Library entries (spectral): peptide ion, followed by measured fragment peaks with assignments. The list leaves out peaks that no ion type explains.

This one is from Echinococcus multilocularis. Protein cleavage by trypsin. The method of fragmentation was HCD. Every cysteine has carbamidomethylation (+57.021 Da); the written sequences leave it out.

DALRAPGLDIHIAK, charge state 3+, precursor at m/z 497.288
```text
110.072|999 "imm. H"
112.087|60 "imm. R-NH3"
129.102|669 "y(1)-H2O+"
130.087|337 "y(1)-NH3+"
147.113|436 "y(1)+"
159.077|626 "a(2)+"
187.072|148 "b(2)+"
201.123|272 "y(2)-NH3+"
218.150|230 "y(2)+"
234.651|122 "y(4)++"
255.145|111 "b(5)-H2O++"
291.191|64 "y(5)++"
304.161|193 "b(6)-NH3++"
322.186|85 "internal-HIA"
331.233|286 "y(3)+"
364.232|128 "internal-IHI"
366.177|335 "internal-DIH"
383.193|68 "internal-PGLD"
456.254|199 "b(4)+"
468.295|238 "y(4)+"
479.259|143 "internal-LDIH"
499.303|63 "a(5)+"
527.295|224 "b(5)+"
580.318|61 "b(11)++"
581.381|127 "y(5)+"
681.368|522 "b(7)+"
696.405|187 "y(6)+"
794.458|130 "b(8)+"
866.514|62 "y(8)+"
909.481|449 "b(9)+"
1022.568|128 "b(10)+"
```
Chance of being right: 99%

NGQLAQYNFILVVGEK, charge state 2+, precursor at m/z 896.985
```text
129.102|309 "y(1)-H2O+"
130.086|132 "y(1)-NH3+"
136.076|542 "imm. Y"
147.113|263 "y(1)+"
172.072|233 "b(2)+"
185.128|58 "internal-LA"
186.088|142 "internal-GQ"
199.180|135 "internal-IL-CO"
200.103|71 "internal-AQ"
214.156|56 "internal-QL-CO"
227.175|104 "internal-IL"
242.149|90 "internal-QL"
258.145|62 "y(2)-H2O+"
262.119|55 "internal-NF"
278.114|75 "internal-YN"
282.116|105 "b(3)-H2O+"
283.104|411 "b(3)-NH3+"
299.172|82 "internal-GQL"
300.130|999 "b(3)+"
313.187|55 "internal-QLA"
333.177|344 "y(3)+"
374.244|66 "internal-FIL"
375.202|115 "internal-NFI"
396.188|96 "b(4)-NH3+"
413.214|208 "b(4)+"
425.183|80 "internal-YNF"
432.246|397 "y(4)+"
467.227|113 "b(5)-NH3+"
531.316|320 "y(5)+"
538.266|56 "internal-YNFI"
644.399|260 "y(6)+"
904.549|92 "y(8)+"
1018.598|170 "y(9)+"
1181.656|230 "y(10)+"
1309.711|141 "y(11)+"
1380.762|191 "y(12)+"
```
Chance of being right: 99%

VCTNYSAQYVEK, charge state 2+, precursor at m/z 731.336
```text
101.072|99 "imm. Q"
102.056|72 "imm. E"
129.102|999 "y(1)-H2O+"
130.086|281 "y(1)-NH3+"
133.043|258 "imm. C(cam)"
136.076|319 "imm. Y"
147.113|466 "y(1)+"
232.111|262 "a(2)+"
258.145|291 "y(2)-H2O+"
260.107|650 "b(2)+"
276.155|203 "y(2)+"
287.138|94 "internal-SAQ"
361.155|113 "b(3)+"
363.167|77 "internal-AQY"
375.224|249 "y(3)+"
376.132|112 "internal-CTN"
379.164|86 "internal-TNY"
391.200|62 "internal-QYV"
450.200|177 "internal-YSAQ"
538.289|291 "y(4)+"
666.346|148 "y(5)+"
737.383|296 "y(6)+"
824.412|620 "y(7)+"
987.477|346 "y(8)+"
1084.497|43 "y(9)-NH3+"
1101.519|296 "y(9)+"
1202.566|361 "y(10)+"
```
Chance of being right: 99%

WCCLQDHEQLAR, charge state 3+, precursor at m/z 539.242
```text
133.043|181 "imm. C(cam)"
158.092|65 "y(1)-NH3+"
159.091|999 "imm. W"
175.119|411 "y(1)+"
246.156|143 "y(2)+"
359.241|136 "y(3)+"
377.205|132 "y(6)++"
487.296|167 "y(4)+"
489.741|123 "y(8)-H2O++"
490.233|112 "y(8)-NH3++"
555.287|66 "y(9)++"
616.340|324 "y(5)+"
706.809|63 "y(11)-NH3++"
753.398|277 "y(6)+"
850.412|69 "y(7)-H2O+"
868.420|203 "y(7)+"
979.457|89 "y(8)-NH3+"
996.485|189 "y(8)+"
```
Chance of being right: 99%

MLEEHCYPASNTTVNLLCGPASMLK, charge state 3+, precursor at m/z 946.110
```text
200.140|178 "internal-NL-CO"
201.124|85 "internal-TV"
202.082|72 "internal-SN"
214.120|91 "internal-VN"
217.138|173 "a(2)+"
228.135|155 "internal-NL"
238.119|87 "internal-PAS-H2O"
245.134|69 "b(2)+"
256.129|135 "internal-PAS"
260.197|173 "y(2)+"
315.167|49 "y(6)-NH3++"
327.202|70 "internal-VNL"
341.219|62 "internal-NLL"
386.150|79 "internal-CGPA"
391.238|139 "y(3)+"
478.270|242 "y(4)+"
640.278|136 "b(5)+"
646.357|310 "y(6)+"
685.364|62 "y(7)-H2O+"
703.381|758 "y(7)+"
717.303|183 "b(12)++"
758.810|99 "b(13)-H2O++"
800.299|290 "b(6)+"
846.382|70 "y(8)-NH3+"
863.415|999 "y(8)+"
935.379|116 "a(7)+"
963.367|713 "b(7)+"
976.493|698 "y(9)+"
1089.575|195 "y(10)+"
1113.440|58 "b(9)-H2O+"
1131.463|291 "b(9)+"
1200.476|67 "b(10)-H2O+"
1203.630|516 "y(11)+"
1218.493|82 "b(10)+"
1302.672|163 "y(12)+"
1332.534|61 "b(11)+"
1616.656|55 "b(14)-NH3+"
```
Chance of being right: 99%

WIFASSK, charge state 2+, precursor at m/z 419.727
```text
60.045|33 "imm. S"
84.082|306 "imm. K-NH3"
86.097|840 "imm. L/I"
101.108|42 "imm. K"
120.081|427 "imm. F"
129.102|493 "y(1)-H2O+"
130.087|158 "y(1)-NH3+"
147.113|298 "y(1)+"
159.092|999 "imm. W"
191.118|120 "internal-FA-CO"
216.134|130 "y(2)-H2O+"
219.113|188 "internal-FA"
233.165|64 "internal-IF-CO"
234.145|367 "y(2)+"
261.160|114 "internal-IF"
272.176|927 "a(2)+"
288.134|50 "internal-FAS-H2O"
300.171|55 "b(2)+"
303.166|75 "y(3)-H2O+"
306.144|56 "internal-FAS"
321.177|527 "y(3)+"
332.198|43 "internal-IFA"
374.204|84 "y(4)-H2O+"
392.214|295 "y(4)+"
411.212|31 "p-NH3++"
521.271|62 "y(5)-H2O+"
539.283|516 "y(5)+"
652.365|187 "y(6)+"
```
Chance of being right: 99%